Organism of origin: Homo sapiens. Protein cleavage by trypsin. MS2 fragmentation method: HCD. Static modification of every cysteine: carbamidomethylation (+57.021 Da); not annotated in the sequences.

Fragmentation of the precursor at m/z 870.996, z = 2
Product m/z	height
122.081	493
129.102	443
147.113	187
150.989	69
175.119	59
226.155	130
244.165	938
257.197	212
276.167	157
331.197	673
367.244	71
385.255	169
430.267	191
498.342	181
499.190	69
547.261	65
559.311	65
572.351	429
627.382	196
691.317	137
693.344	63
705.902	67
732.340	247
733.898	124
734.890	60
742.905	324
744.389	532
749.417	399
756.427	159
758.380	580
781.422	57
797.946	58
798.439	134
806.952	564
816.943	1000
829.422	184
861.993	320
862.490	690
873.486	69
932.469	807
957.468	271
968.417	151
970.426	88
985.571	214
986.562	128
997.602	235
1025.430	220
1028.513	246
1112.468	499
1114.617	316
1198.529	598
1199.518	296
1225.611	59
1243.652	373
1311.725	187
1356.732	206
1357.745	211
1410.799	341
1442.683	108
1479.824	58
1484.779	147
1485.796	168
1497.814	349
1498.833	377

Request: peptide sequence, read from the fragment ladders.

For the precursor at m/z 870.996 in charge state 2+, the neutral mass is 1739.977 Da.

The y ladder begins at 19.018 (water plus a proton) and is read from the C-terminus:
y1 147.113: +128.095 = K
y2 244.165: +97.052 = P
y3 331.197: +87.032 = S
y4 430.267: +99.070 = V
y5 559.311: +129.044 = E
y7 744.389: +185.078 = a gap that could be A + N, or G + Q
y9 985.571: +241.182 = a gap that could be K + L/I
y10 1114.617: +129.046 = E
y11 1243.652: +129.035 = E
y12 1356.732: +113.080 = L/I
y13 1484.779: +128.047 = Q
Gap between the last y ion and the whole peptide (MH+): 256.21 = possibly K + K

Here is the b series, read from the N-terminus and starting from a proton (1.007):
b2 257.197: +256.190 = possibly K + K
b3 385.255: +128.058 = Q
b4 498.342: +113.087 = L/I
b5 627.382: +129.040 = E
b6 756.427: +129.045 = E
b8 997.602: +241.175 = a gap that could be K + L/I
b? 1311.725: +314.123 = a gap that could be Q + W
b? 1410.799: +99.074 = V
b? 1497.814: +87.015 = S
The gap from the last b ion to the whole peptide (MH+, less water) is 225.16, which corresponds to a gap that could be K + P

These singly charged ions give only part of the sequence: <256.190>QLEE<241.175><185.078>EVSPK. L = Leu or Ile.

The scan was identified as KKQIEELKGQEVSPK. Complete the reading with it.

The gap of 256.190 is KK, calculated 256.190.
The gap of 241.175 is LK, calculated 241.179.
The gap of 185.078 is GQ, calculated 185.080.
The peptide's calculated mass is 1739.978 Da.

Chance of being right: 0.99
Explained peaks: 244.17 -> y2 | 862.49 -> precursor-NH3^2 | 331.20 -> y3 | 806.95 -> y14^2 | 744.39 -> y7 | 129.10 -> y1-H2O | 749.42 -> b13^2 | 1243.65 -> y11 | 1497.81 -> b13 | 1410.80 -> b12 | 742.91 -> y13^2 | 861.99 -> precursor-H2O^2 | 1114.62 -> y10 | 997.60 -> b8 | 985.57 -> y9 | 257.20 -> b2 | 1357.75 -> y12 isotope | 1356.73 -> y12 | 627.38 -> b5 | 430.27 -> y4 | 147.11 -> y1 | 1311.73 -> b11 | 498.34 -> b4 | 385.26 -> b3 | 756.43 -> b6 | 1484.78 -> y13 | 798.44 -> y14-NH3^2 | 226.16 -> y2-H2O | 733.90 -> y13-H2O^2 | 367.24 -> b3-H2O | 705.90 -> b12^2 | 559.31 -> y5 | 797.95 -> b14^2 | 1479.82 -> b13-H2O